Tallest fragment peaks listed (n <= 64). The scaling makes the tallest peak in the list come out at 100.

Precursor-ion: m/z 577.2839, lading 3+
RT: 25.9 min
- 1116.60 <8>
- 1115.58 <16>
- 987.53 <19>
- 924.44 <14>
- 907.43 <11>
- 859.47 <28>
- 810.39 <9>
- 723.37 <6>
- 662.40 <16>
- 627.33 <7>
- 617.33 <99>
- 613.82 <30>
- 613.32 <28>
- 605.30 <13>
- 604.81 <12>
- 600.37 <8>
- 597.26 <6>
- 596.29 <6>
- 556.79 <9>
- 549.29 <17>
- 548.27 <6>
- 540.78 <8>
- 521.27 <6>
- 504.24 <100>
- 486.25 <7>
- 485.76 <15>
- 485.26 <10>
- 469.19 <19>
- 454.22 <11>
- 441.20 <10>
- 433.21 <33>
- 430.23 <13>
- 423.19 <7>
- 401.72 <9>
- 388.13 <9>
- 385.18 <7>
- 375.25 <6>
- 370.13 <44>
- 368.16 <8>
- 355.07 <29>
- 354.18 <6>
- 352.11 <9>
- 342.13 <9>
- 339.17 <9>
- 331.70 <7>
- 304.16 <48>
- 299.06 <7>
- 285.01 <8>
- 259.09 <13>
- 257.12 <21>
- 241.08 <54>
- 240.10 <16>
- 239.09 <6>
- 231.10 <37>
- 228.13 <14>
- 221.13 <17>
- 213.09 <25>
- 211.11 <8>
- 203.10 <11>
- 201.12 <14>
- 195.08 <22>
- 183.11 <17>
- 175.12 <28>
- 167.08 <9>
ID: EEEVQQQK[GG]LAEER (99%)
Chemical formula: C70H116N22O29; Calculated mass: 1728.8279 Da; Share of listed intensity explained: 65%; Bonds covered: 10 of 12; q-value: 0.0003; Protein match: FAS-associated factor 2 (FAF2, Q96CS3)
Peaks accounted for: 504.24 -> y4; 617.33 -> y5; 241.08 -> b2-H2O; 304.16 -> y2; 370.13 -> b3-H2O; 231.10 -> a2; 433.21 -> y3; 613.82 -> y9-H2O++ isotope; 175.12 -> y1; 613.32 -> y9-H2O++; 859.47 -> y6; 257.12 -> internal QQ; 987.53 -> y7; 469.19 -> b4-H2O; 549.29 -> y8-H2O++; 1115.58 -> y8; 485.76 -> y7-NH3++; 228.13 -> internal VQ; 430.23 -> y6++; 259.09 -> b2; 605.30 -> b9-H2O++ isotope; 604.81 -> b9-H2O++; 485.26 -> y7-H2O++; 388.13 -> b3; 627.33 -> internal QQQK[GG]; 385.18 -> internal QQQ

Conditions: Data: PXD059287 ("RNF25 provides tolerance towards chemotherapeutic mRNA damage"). The biological source of the sample is Homo sapiens. Conditions of this sample: strain: HAP1; material: cells; dose: 5 µM; time: 4 hours; extract: diGly (ubiquitin remnant) peptide enrichment. Protease for the digest: trypsin. MS instrument: Q Exactive Plus | fragmentation: HCD.